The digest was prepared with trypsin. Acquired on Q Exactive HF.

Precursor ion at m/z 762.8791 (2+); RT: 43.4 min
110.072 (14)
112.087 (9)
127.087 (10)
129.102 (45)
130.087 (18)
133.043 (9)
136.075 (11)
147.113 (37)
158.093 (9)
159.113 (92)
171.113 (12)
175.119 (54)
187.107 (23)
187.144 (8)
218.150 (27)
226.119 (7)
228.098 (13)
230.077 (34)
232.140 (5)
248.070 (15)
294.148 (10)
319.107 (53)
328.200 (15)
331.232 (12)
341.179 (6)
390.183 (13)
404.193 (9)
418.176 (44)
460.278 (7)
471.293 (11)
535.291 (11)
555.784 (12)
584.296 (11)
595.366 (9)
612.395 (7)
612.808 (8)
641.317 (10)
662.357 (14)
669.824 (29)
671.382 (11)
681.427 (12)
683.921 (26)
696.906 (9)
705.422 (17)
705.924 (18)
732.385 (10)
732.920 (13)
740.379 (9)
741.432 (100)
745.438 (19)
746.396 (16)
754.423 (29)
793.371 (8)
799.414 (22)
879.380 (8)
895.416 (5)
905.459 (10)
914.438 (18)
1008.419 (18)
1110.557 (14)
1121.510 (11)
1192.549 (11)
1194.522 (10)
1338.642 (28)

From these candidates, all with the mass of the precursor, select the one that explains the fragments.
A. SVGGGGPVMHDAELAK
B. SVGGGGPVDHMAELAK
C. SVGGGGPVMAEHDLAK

B, i.e. SVGGGGPVDHMAELAK.

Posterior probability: 99%
Fragment matches: [(110.072, "imm. H"), (129.102, "y1-H2O"), (130.087, "y1-NH3"), (147.113, "y1"), (159.113, "a2"), (187.107, "b2"), (218.150, "y2"), (226.119, "b3-H2O"), (331.232, "y3"), (460.278, "y4"), (555.784, "y10++"), (584.296, "y11++"), (612.808, "y12++"), (641.317, "y13++"), (662.357, "y6"), (669.824, "y14++"), (799.414, "y7"), (914.438, "y8"), (1110.557, "y10"), (1194.522, "b13"), (1338.642, "y14")]